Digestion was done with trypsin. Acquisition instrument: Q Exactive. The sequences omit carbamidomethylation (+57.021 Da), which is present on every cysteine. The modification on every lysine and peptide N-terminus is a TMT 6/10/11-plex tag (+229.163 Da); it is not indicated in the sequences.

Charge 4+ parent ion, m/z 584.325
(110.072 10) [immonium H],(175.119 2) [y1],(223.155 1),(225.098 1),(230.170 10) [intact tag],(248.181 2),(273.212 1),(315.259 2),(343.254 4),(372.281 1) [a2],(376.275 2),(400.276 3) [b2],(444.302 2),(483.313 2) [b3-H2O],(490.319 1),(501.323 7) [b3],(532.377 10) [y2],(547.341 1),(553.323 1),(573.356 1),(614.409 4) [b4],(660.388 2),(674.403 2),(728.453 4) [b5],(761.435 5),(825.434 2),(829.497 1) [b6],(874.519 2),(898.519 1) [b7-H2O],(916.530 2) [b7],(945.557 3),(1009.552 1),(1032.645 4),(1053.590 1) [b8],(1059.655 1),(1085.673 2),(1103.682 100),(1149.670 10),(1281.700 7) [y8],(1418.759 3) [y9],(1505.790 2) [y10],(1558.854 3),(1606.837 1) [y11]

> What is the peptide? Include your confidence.
GITINTSHIEYQTDKR
Conf.: very strong
Also possible: none found

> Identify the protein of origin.
Elongation factor Tu (tuf, P64028), residues 60 to 75.

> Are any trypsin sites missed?
Cleavage did not occur after K15; the total is 1.

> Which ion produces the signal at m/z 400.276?
The peak at m/z 400.276 is the ion b2, which here means the first 2 residues (GI), charge 1+.